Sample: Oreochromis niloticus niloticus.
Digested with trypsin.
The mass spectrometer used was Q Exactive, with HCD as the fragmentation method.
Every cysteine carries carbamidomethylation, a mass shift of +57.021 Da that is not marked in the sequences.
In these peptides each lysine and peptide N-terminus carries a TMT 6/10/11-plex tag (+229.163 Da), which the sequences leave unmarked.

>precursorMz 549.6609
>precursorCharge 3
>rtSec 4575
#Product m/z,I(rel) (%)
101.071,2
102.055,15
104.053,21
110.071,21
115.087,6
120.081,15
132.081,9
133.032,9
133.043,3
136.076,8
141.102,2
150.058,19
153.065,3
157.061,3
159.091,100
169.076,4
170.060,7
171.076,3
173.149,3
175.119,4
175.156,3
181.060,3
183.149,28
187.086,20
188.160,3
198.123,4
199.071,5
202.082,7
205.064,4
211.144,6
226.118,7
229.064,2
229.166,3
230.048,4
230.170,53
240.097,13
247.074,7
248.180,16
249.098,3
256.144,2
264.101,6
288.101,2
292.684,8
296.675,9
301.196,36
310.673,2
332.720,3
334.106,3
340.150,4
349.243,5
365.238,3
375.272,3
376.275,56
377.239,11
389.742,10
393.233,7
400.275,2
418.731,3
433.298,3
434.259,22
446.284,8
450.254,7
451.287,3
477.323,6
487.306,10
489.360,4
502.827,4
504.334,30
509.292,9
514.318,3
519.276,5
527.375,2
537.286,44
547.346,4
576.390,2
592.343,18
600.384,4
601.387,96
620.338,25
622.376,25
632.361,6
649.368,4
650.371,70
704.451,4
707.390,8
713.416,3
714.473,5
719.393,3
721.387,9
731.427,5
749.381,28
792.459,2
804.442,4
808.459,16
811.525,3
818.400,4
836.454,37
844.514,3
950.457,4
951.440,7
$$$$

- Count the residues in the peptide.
  Residue count: 10.

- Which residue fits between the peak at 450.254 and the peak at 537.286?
  Measured gap 87.032 versus residue mass 87.032: a match to serine (S).

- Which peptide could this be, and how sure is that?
  #1 YGSLWPLPQK - 99%

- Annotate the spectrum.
  101.07 imm Q, 136.08 imm Y, 159.09 imm W, 183.15 int. PL-CO, 198.12 int. PQ-CO, 211.14 int. PL, 226.12 int. PQ, 230.17 intact tag, 292.68 y3-NH3 2+, 301.20 y3 2+, 365.24 a1, 376.28 y1, 393.23 b1, 450.25 b2, 487.31 y2-NH3, 504.33 y2, 509.29 a3, 519.28 b3-H2O, 537.29 b3, 601.39 y3, 622.38 a4, 632.36 b4-H2O, 650.37 b4, 714.47 y4, 808.46 a5, 811.53 y5, 836.45 b5

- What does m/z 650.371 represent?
  The peak at m/z 650.371 belongs to b4, i.e. the first 4 residues (YGSL), charge 1+.

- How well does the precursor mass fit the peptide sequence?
  Taking 549.6605 as the calculated m/z, the error equals +0.7 ppm.

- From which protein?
  Beta-hexosaminidase (HEXB, A0A669ESP4), residues 37 to 46.

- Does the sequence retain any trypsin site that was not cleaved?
  No site was missed.